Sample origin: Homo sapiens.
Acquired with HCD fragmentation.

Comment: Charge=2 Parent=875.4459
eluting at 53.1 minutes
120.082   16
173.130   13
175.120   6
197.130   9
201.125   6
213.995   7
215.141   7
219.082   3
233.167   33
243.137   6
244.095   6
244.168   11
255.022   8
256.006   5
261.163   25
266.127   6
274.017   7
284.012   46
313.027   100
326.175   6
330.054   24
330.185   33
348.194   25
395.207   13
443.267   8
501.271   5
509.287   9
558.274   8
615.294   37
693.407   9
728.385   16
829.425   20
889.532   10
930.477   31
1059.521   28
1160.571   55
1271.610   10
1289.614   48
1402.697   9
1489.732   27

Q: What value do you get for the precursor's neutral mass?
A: 1748.877 Da [(m/z − 1.00728) × 2].

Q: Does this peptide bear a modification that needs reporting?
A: Negative.

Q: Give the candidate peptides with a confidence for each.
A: LFSIETETTIGYGYR 0.99

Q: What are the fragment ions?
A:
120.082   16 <imm F>
173.130   13 <int(SI-CO)>
175.120   6 <y1>
197.130   9 <int(TI-H2O)>
201.125   6 <int(SI)>
213.995   7 <n/a>
215.141   7 <int(TI)>
219.082   3 <n/a>
233.167   33 <a2>
243.137   6 <int(IE)>
244.095   6 <n/a>
244.168   11 <n/a>
255.022   8 <n/a>
256.006   5 <n/a>
261.163   25 <b2>
266.127   6 <n/a>
274.017   7 <n/a>
284.012   46 <n/a>
313.027   100 <n/a>
326.175   6 <n/a>
330.054   24 <n/a>
330.185   33 <b3-H2O>
348.194   25 <b3>
395.207   13 <y3>
443.267   8 <b4-H2O>
501.271   5 <n/a>
509.287   9 <n/a>
558.274   8 <y4>
615.294   37 <y5>
693.407   9 <n/a>
728.385   16 <y6>
829.425   20 <y7>
889.532   10 <n/a>
930.477   31 <y8>
1059.521   28 <y9>
1160.571   55 <y10>
1271.610   10 <y11-H2O>
1289.614   48 <y11>
1402.697   9 <y12>
1489.732   27 <y13>

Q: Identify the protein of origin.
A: G protein-activated inward rectifier potassium channel 2 (KCNJ6, P48051), residues 144 to 158.

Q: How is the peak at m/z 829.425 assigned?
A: Peak at m/z 829.425, assigned y7: the last 7 residues (TIGYGYR), charge 1+.